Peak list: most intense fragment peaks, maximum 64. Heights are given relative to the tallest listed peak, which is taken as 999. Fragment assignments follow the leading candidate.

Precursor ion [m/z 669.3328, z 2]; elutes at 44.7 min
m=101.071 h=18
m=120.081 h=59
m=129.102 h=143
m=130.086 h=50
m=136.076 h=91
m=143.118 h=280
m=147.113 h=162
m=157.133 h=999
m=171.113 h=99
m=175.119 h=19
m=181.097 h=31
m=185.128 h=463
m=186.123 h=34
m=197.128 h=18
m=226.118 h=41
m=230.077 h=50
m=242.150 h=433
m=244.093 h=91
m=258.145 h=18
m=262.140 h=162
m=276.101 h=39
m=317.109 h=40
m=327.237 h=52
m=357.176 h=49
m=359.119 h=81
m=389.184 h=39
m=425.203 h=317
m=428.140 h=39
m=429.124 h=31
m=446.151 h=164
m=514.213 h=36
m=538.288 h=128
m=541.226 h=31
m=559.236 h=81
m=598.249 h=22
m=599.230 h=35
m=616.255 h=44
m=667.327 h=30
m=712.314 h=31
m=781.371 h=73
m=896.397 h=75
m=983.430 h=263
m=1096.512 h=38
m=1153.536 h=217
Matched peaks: y1 147.113, y2 262.140, y3 425.203, y4 538.288, y5 667.327, y6 781.371, y7 896.397, y8 983.430, y9 1096.512, y10 1153.536, b2 185.128, b3 242.150, y1-18 129.102, y1-17 130.086, a2 157.133, internal-LG-28 143.118, internal-LG 171.113, internal-DN 230.077, internal-NE 244.093, internal-GLS 258.145, internal-SDN 317.109, internal-NEI 357.176, internal-DNE 359.119, internal-SDNE 446.151, Y immonium 136.076
Top candidate: ALGLSDNEIYDK
P(correct): 99%
Modifications: none
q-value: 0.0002
Measured neutral mass: 1336.651 Da
Residues the ladder does not order: A1-L2

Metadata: Sampled organism(s): Synechococcus elongatus PCC 7942 = FACHB-805. The study examines how thylakoid membranes and photosynthetic complexes are formed in the cyanobacterium Synechococcus elongatus PCC 7942. Thylakoid biogenesis was modulated by light: cultures were grown 14 days under growth light or high light, then the high-light culture was moved to low light for 5 days. Thylakoid membrane proteomes were compared across these stages by label-free quantification. Sample details: strain: PCC 7942; material: isolated thylakoid membranes; genotype: wild type; medium: BG11; treatment: growth light (40 µmol photons m-2 s-1); time: 14 days. Proteins were cut into peptides with trypsin. For these measurements the instrument was Q Exactive.